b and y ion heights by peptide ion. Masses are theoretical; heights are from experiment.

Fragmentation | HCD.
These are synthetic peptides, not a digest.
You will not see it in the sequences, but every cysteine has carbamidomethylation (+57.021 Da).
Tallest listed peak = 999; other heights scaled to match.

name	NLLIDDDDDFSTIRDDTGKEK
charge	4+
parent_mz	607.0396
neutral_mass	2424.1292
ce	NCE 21
    228.134  500 <b2>
    341.218  458 <b3>
    454.302  125 <b4>
    466.240  83 <y12+++>
    531.283  42 <y9++>
    581.807  166 <y10++>
    625.323  583 <y11++>
    657.952  416 <y17+++>
    695.647  999 <y18+++>
    698.857  250 <y12++>
    733.341  999 <y19+++>
    756.370  166 <y13++>
    813.884  83 <y14++>
    871.397  83 <y15++>
    928.911  166 <y16++>
    986.424  541 <y17++>
    1029.437  83 <b9>

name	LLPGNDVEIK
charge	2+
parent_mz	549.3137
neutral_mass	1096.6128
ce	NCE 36
    147.113  380 <y1>
    227.175  200 <b2>
    260.197  370 <y2>
    389.239  70 <y3>
    436.230  999 <y8++>
    488.308  160 <y4>
    603.335  70 <y5>
    717.378  140 <y6>
    774.399  809 <y7>
    871.452  869 <y8>

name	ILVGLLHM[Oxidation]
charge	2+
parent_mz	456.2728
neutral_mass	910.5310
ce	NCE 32
    166.053  80 <y1>
    227.175  819 <b2>
    303.112  999 <y2>
    343.189  20 <y6++>
    383.265  60 <b4>
    416.196  280 <y3>
    496.349  20 <b5>
    529.280  90 <y4>
    586.302  719 <y5>
    685.370  949 <y6>
    798.454  210 <y7>

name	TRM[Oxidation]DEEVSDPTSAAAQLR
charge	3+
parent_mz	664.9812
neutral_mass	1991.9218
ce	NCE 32
    175.119  210 <y1>
    288.203  90 <y2>
    315.190  10 <y6++>
    325.134  20 <b5++>
    389.655  170 <b6++>
    416.262  150 <y3>
    439.190  150 <b7++>
    457.756  599 <y9++>
    482.706  60 <b8++>
    487.299  390 <y4>
    515.270  30 <y10++>
    520.218  90 <b4>
    540.219  70 <b9++>
    558.336  749 <y5>
    588.745  20 <b10++>
    629.373  529 <y6>
    639.269  20 <b11++>
    649.261  150 <b5>
    716.405  999 <y7>
    778.304  949 <b6>
    817.453  539 <y8>
    877.372  330 <b7>
    914.505  909 <y9>
    964.404  190 <b8>
    1029.532  90 <y10>
    1079.431  849 <b9>
    1116.564  130 <y11>

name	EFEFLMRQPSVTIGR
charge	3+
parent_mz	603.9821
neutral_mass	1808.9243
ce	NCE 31
    175.119  30 <y1>
    232.140  30 <y2>
    277.118  150 <b2>
    345.224  40 <y3>
    365.216  80 <y7++>
    406.161  60 <b3>
    446.272  220 <y4>
    507.296  250 <y9++>
    545.341  160 <y5>
    572.816  909 <y10++>
    629.358  849 <y11++>
    632.373  120 <y6>
    702.893  999 <y12++>
    729.425  290 <y7>
    767.414  879 <y13++>
    840.948  70 <y14++>
    857.484  50 <y8>
    953.455  20 <b7>
    1081.514  20 <b8>

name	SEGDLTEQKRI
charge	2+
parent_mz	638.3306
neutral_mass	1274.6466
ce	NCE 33
    217.082  579 <b2>
    274.103  150 <b3>
    288.203  190 <y2>
    387.727  140 <y6++>
    389.130  340 <b4>
    416.298  120 <y3>
    444.269  200 <y7++>
    501.783  90 <y8++>
    502.214  40 <b5>
    530.293  470 <y9++>
    544.357  280 <y4>
    572.783  90 <b10++>
    594.815  120 <y10++>
    603.262  40 <b6>
    673.399  450 <y5>
    774.447  999 <y6>
    887.531  490 <y7>
    1002.558  160 <y8>
    1059.579  889 <y9>
    1188.622  20 <y10>

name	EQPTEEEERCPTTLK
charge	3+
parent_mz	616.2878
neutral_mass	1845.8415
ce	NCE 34
    147.113  230 <y1>
    258.108  160 <b2>
    260.197  120 <y2>
    361.245  70 <y3>
    438.242  10 <y7++>
    462.292  10 <y4>
    502.763  70 <y8++>
    559.345  50 <y5>
    567.285  50 <y9++>
    631.806  120 <y10++>
    696.327  200 <y11++>
    719.376  30 <y6>
    746.851  400 <y12++>
    795.377  999 <y13++>
    850.875  30 <b14++>
    875.477  40 <y7>
    1004.519  40 <y8>
    1133.562  40 <y9>
    1262.604  50 <y10>
    1391.647  40 <y11>
    1492.695  30 <y12>

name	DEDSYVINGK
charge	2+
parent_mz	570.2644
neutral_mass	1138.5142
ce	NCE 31
    147.113  70 <y1>
    204.134  260 <y2>
    245.077  999 <b2>
    318.177  819 <y3>
    347.200  20 <y6++>
    360.104  360 <b3>
    431.261  759 <y4>
    447.136  130 <b4>
    448.230  10 <y8++>
    512.751  20 <y9++>
    530.330  699 <y5>
    610.199  50 <b5>
    693.393  490 <y6>
    709.268  30 <b6>
    780.425  509 <y7>
    895.452  949 <y8>

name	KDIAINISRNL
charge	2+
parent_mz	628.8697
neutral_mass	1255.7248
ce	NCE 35
    132.102  30 <y1>
    244.129  470 <b2>
    246.145  40 <y2>
    357.213  280 <b3>
    402.246  60 <y3>
    428.250  250 <b4>
    489.278  300 <y4>
    506.301  30 <b9++>
    541.334  100 <b5>
    563.322  40 <b10++>
    602.362  220 <y5>
    655.377  50 <b6>
    716.405  959 <y6>
    768.461  40 <b7>
    829.489  709 <y7>
    855.493  20 <b8>
    900.526  999 <y8>
    1013.610  519 <y9>
    1128.637  529 <y10>